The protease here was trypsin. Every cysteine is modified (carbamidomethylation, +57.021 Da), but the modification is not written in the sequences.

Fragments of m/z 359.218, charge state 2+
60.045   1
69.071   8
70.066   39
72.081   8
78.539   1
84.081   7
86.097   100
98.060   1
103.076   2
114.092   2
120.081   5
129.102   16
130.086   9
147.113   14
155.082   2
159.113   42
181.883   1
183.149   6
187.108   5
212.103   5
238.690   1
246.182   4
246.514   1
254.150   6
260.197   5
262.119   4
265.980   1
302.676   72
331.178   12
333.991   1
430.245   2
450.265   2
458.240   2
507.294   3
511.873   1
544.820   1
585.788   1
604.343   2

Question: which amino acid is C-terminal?
K, that is, lysine.

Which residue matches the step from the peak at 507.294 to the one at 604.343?
A gap of 97.049 fits proline (P), residue mass 97.053.

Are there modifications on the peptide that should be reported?
No, none to report.

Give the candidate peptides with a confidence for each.
IPGGFVK
Match confidence: very strong
Also possible: none close

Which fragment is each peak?
86.097,immonium L/I
302.676,y6(2+)
70.066,immonium P
129.102,y1-18
147.113,y1
130.086,y1-17
72.081,immonium V
84.081,immonium K-17
183.149,a2
254.150,y5(2+)
212.103,internal PGG
120.081,immonium F
246.182,y2
262.119,internal GGF
507.294,y5
458.240,internal PGGFV
155.082,internal PG
450.265,y4
604.343,y6

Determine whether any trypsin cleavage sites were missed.
Zero.

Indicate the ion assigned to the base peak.
m/z 86.097 is identified as immonium L/I, representing the immonium ion of leucine or isoleucine.

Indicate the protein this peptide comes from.
Polyribonucleotide nucleotidyltransferase (pnp, O25812, Helicobacter pylori), residues 69 to 75.